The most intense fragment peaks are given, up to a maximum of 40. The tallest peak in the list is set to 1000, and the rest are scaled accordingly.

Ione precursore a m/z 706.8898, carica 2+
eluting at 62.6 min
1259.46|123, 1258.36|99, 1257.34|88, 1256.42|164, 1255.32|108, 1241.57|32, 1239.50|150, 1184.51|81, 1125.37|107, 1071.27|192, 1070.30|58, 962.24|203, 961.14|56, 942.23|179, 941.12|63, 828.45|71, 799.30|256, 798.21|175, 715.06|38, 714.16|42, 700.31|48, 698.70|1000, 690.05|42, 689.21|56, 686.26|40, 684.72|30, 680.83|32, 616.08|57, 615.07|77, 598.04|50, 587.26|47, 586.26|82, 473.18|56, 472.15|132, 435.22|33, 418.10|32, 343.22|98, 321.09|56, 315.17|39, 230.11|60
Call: [TMT6plex]-LENLVYYNR
Conf.: 0.99
Mods: a TMT 6/10/11-plex tag on the N-terminus; Molecular formula: C62[13C]4H102N15[15N]O18; Mass error: -0.9 ppm; Intensity explained: 43%; Bonds covered: 5 of 8; Organism: Mus musculus; Precursor neutral mass: 1411.765 Da
Peaks accounted for: 315.17 = a_1 | 343.22 = b_1 | 472.15 = b_2 | 473.18 = b_2 isotope | 586.26 = b_3 | 598.04 = y_4-NH3 | 615.07 = y_4 | 698.70 = parent-NH3++ | 714.16 = y_5 | 798.21 = b_5 | 941.12 = y_7 | 1070.30 = y_8

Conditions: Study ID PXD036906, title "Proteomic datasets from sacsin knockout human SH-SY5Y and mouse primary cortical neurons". The sample originates from Mus musculus. Proteolytic enzyme: trypsin. Which fragmentation method? CID. Low-resolution MS/MS; allow 0.5 m/z on fragment masses.